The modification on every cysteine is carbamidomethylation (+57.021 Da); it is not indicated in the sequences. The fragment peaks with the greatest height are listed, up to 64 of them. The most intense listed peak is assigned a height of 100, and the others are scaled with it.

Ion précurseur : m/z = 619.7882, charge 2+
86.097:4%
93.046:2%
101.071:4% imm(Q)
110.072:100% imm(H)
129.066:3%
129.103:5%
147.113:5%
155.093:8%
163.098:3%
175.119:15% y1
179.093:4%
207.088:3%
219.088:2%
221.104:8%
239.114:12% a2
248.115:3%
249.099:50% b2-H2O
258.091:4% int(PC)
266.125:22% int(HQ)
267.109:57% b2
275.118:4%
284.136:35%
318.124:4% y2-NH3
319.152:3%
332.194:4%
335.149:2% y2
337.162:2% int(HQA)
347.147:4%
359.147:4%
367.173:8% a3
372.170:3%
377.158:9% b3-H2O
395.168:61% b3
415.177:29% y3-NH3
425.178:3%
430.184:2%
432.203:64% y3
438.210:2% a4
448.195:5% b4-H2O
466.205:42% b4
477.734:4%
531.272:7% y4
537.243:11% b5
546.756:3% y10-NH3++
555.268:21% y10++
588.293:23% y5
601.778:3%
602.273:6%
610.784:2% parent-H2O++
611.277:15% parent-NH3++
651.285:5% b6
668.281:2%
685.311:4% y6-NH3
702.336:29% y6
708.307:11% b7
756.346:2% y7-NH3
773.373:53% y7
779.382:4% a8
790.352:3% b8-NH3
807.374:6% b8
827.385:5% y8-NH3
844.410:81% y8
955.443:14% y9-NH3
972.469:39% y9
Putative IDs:
1) (ac)-SHQAANGVPCR | 99%
Chemical formula: C49H79N19O17S
Monoisotopic mass: 1237.5622 Da
Cleavages seen: 10 of 10
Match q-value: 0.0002

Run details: The material is from Sparus aurata. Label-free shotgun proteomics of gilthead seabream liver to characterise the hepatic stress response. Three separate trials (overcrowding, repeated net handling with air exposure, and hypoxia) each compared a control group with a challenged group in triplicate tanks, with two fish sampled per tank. Proteins were proteolysed with trypsin. For these measurements the instrument was Q Exactive.